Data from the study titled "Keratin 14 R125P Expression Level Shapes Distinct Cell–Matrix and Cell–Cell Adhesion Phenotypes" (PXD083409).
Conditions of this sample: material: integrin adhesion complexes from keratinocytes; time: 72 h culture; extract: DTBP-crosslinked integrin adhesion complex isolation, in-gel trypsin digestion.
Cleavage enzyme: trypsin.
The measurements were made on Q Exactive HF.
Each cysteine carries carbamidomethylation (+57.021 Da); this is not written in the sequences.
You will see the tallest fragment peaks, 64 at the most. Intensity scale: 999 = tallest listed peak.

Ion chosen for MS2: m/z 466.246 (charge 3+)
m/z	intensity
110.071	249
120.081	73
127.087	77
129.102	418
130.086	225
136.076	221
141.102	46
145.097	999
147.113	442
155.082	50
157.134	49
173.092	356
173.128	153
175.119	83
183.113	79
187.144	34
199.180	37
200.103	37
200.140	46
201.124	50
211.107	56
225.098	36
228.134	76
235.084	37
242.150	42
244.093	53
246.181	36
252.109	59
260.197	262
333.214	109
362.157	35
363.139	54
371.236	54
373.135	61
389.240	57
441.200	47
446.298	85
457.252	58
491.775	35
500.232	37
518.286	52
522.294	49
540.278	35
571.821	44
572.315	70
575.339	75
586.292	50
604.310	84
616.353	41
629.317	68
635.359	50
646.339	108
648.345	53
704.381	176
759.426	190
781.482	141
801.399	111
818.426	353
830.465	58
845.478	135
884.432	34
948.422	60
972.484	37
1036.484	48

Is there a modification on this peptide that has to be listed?
Yes, modified as follows: oxidation on M7.

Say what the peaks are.
y(1) +K (147.113); y(2) +L (260.197); y(3) +E (389.240); y(7) (845.478); y(8)++ +H (491.775); y(11)++ +AQN (648.345); b(2) +TA (173.092); y(1)-H2O (129.102); y(1)-NH3 (130.086); y(7)-CH4SO (781.482); y(9)-NH3++ (540.278); y(10)-NH3++ (604.310); b(2)-H2O (155.082); a(2) (145.097); internal-AQ (200.103); internal-NH (252.109); internal-PM(ox)LV (457.252); internal-PM(ox)LVE (586.292); immonium H (110.071)

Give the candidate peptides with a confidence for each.
TAQNHPM(ox)LVELK, very strong, 99%